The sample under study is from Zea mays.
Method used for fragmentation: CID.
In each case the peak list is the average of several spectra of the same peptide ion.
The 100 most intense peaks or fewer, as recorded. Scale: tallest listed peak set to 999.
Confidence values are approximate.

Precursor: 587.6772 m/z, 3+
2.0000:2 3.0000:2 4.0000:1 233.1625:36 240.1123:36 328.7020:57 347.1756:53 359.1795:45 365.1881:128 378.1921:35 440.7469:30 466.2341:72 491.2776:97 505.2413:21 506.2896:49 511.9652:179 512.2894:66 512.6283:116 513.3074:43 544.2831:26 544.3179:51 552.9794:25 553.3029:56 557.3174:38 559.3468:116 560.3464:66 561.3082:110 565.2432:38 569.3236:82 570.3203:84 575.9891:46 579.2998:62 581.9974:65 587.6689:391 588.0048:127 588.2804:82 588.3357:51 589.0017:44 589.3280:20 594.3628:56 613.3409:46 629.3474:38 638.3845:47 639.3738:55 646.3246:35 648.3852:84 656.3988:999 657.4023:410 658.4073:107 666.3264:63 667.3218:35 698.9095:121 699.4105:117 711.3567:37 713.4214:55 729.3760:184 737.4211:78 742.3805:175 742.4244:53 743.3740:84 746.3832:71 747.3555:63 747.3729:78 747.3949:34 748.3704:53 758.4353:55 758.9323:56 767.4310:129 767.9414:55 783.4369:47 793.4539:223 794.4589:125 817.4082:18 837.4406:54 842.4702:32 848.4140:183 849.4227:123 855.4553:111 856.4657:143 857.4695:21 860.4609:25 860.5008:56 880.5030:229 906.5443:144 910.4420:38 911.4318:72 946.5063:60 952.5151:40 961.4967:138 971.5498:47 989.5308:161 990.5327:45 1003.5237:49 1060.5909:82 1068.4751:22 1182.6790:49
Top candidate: NLHTIYILHPTLGLR (very strong)
Theoretical neutral mass: 1760.0097 Da | Share of listed intensity explained: 57% | Residues the ladder does not order: N1-L2, T11-R15
Fragment matches:
559.35  y5
656.40  y6
328.70  y6++
793.45  y7
906.54  y8
1182.68  y10
648.39  y11++
698.91  y12++
767.43  y13++
511.97  y13+++
365.19  b3
466.23  b4
742.38  b6
855.46  b7
553.30  b9++
638.38  y6-H2O
639.37  y6-NH3
758.44  y13-H2O++
758.93  y13-NH3++
347.18  b3-H2O
561.31  b5-H2O
837.44  b7-H2O
582.00  parent-NH3+++
587.67  parent+++
378.19  internal TIY
491.28  internal TIYI
560.35  y5 isotope
588.00  parent+++ isotope
588.34  parent+++ 2nd isotope
657.40  y6 isotope
658.41  y6 2nd isotope
699.41  y12++ isotope
743.37  b6 isotope
767.94  y13++ isotope
794.46  y7 isotope